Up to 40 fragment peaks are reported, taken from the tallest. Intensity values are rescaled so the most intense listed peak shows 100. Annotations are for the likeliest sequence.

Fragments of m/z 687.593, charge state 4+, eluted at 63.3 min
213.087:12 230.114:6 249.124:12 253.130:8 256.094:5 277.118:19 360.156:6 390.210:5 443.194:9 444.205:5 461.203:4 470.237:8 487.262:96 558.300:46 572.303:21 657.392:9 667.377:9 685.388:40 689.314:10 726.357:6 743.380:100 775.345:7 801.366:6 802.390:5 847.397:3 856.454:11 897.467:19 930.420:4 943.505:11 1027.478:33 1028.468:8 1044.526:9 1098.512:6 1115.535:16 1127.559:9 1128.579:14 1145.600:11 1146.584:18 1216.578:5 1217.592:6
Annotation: y3 at 390.21; y4 at 487.26; y5 at 558.30; y7 at 743.38; y11 at 1115.54; b6 at 572.30; b7 at 685.39; b9 at 897.47; b10 at 1044.53; y4-NH3 at 470.24; y7-NH3 at 726.36; y11-NH3 at 1098.51; b7-H2O at 667.38; a7 at 657.39; PD internal at 213.09; ATG internal at 230.11; FT internal at 249.12; PDF internal at 360.16; PDFT internal at 461.20; PDFTID internal at 689.31
Suggested sequence: KTGEGVIPDFTIDSATGDSLGQAPQSR (high)
Formula: C116H187N33O44
Monoisotopic mass: 2746.3410 Da
Bonds covered: 9 of 26
Taxon: Sordaria macrospora
Measured neutral mass: 2746.343 Da

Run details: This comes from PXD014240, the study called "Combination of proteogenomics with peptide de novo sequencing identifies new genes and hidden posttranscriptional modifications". Biological source: Sordaria macrospora. The sample: strain: R19027 (wild type); genotype: wild type; genome: PRJNA391581; material: mycelium; time: 7 days; medium: BMM liquid medium; method: trypsin digestion, pH 8. The enzyme used for digestion was trypsin.